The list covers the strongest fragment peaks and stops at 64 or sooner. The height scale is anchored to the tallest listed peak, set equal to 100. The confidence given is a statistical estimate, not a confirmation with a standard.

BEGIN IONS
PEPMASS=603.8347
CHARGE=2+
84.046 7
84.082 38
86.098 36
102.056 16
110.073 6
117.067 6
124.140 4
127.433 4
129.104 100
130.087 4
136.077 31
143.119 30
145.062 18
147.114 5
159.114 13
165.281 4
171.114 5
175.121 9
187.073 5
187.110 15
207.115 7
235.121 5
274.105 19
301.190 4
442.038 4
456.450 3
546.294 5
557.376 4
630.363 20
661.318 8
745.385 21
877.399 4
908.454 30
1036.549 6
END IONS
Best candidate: (ac)-KKYIQNQN(deam)K, probability 60%; or (ac)-KKYIQ(deam)NQNK, probability 15%; or (ac)-KKYIQN(deam)QNK, probability 10%; or (ac)-KKYIQNQ(deam)NK, probability 10%
The peaks do not settle the modification site.
Measured neutral mass: 1205.655 Da
Identified fragments under the best match: 84.05 = immonium Q-17, 84.08 = immonium K-17, 86.10 = immonium L/I, 129.10 = y1-18, 130.09 = y1-17, 136.08 = immonium Y, 143.12 = a1, 147.11 = y1, 171.11 = b1, 745.39 = y6, 908.45 = y7, 1036.55 = y8

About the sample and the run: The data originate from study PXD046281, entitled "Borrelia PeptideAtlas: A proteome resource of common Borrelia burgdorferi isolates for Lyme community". Origin (species): Borreliella burgdorferi. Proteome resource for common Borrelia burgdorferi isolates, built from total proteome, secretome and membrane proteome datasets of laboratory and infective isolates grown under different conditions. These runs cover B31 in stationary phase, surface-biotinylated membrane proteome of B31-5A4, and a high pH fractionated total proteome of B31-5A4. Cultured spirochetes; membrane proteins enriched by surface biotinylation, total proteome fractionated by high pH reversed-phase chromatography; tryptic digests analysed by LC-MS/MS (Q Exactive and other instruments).